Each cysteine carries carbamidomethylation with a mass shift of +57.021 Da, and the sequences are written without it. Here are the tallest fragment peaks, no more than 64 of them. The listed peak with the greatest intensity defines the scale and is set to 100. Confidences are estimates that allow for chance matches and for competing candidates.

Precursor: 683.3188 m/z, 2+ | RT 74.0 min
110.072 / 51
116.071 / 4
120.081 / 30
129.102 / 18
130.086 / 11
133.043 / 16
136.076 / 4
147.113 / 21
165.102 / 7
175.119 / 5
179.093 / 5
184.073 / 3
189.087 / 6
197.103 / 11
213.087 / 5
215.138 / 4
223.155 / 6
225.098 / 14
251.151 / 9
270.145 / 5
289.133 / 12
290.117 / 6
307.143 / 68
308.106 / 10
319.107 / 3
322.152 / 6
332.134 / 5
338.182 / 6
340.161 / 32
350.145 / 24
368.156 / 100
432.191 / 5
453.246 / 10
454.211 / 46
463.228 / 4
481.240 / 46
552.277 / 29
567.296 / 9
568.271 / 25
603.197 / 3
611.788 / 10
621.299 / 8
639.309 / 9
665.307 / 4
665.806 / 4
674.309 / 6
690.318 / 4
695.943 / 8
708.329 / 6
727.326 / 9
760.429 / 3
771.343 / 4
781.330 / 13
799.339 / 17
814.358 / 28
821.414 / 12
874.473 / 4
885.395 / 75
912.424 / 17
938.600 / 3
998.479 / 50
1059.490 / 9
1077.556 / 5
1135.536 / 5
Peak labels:
| m/z | ion |
|---|---|
| 110.072 | Imm-H |
| 116.071 | a1 |
| 120.081 | Imm-F |
| 129.102 | y1-H2O |
| 130.086 | y1-NH3 |
| 133.043 | Imm-C(cam) |
| 147.113 | y1 |
| 197.103 | internal SH-CO |
| 213.087 | b2-H2O |
| 223.155 | internal HL-CO |
| 225.098 | internal SH |
| 251.151 | internal HL |
| 289.133 | y2-H2O |
| 290.117 | y2-NH3 |
| 307.143 | y2 |
| 308.106 | internal FC |
| 319.107 | internal ASC |
| 338.182 | internal SHL |
| 340.161 | a3 |
| 350.145 | b3-H2O |
| 368.156 | b3 |
| 432.191 | internal LASC |
| 453.246 | a4 |
| 454.211 | y3 |
| 463.228 | b4-H2O |
| 481.240 | b4 |
| 552.277 | b5 |
| 567.296 | y4 |
| 568.271 | y9²⁺ |
| 611.788 | y10²⁺ |
| 621.299 | b6-H2O |
| 639.309 | b6 |
| 674.309 | parent-H2O²⁺ |
| 727.326 | y5 |
| 771.343 | a7 |
| 781.330 | b7-H2O |
| 799.339 | b7 |
| 814.358 | y6 |
| 885.395 | y7 |
| 912.424 | b8 |
| 998.479 | y8 |
| 1059.490 | b9 |
| 1135.536 | y9 |
Best candidate: [Acetyl]-TSHLASCIFCK
Confidence: 99%
Chemical formula: C58H92N16O18S2 | Calculated monoisotopic mass: 1364.6217 Da | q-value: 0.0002 | Species: Phaffia rhodozyma | Observed mass: 1364.623 Da

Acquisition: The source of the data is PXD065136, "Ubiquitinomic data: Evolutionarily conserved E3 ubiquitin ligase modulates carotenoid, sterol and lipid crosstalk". organism=Phaffia rhodozyma. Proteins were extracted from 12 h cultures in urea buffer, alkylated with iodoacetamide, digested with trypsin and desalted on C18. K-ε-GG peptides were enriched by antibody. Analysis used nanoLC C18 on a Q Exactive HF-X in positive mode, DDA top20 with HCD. Sample details: strain: CBS 6938; material: cells; time: 12 h culture; extract: K-ε-GG ubiquitin remnant peptide enrichment. Digestion was done with trypsin. How were the spectra acquired? On Q Exactive HF-X, using HCD.